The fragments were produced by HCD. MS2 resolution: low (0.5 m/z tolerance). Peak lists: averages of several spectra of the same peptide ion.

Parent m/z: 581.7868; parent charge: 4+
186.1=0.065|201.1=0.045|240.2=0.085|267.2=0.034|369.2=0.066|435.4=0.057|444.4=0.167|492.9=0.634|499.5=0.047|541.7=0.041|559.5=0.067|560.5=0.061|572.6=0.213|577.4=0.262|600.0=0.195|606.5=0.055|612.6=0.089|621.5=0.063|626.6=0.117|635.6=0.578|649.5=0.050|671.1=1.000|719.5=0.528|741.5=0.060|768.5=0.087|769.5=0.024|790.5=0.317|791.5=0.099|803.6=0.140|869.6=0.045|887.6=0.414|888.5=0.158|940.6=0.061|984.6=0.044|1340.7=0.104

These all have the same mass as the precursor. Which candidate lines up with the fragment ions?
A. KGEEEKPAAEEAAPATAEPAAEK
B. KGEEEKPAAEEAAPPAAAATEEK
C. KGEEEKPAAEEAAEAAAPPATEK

B. The matched b and y ions number 15 for A, 19 for B and 14 for C.

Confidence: 0.99
What each peak is: 186.1: b2+; 444.4: b4+ or y9++; 492.9: y10++; 559.5: y5-H2O+; 577.4: y5+; 600.0: b11++; 626.6: b12-H2O++; 635.6: b12++; 671.1: b13++ or y20+++; 719.5: y7+ or b14++; 790.5: y8+; 791.5: y8+ isotope; 803.6: b16++ or y17-H2O++; 887.6: y9+; 888.5: y9+ isotope; 940.6: b9+; 984.6: y10+; 1340.7: b13+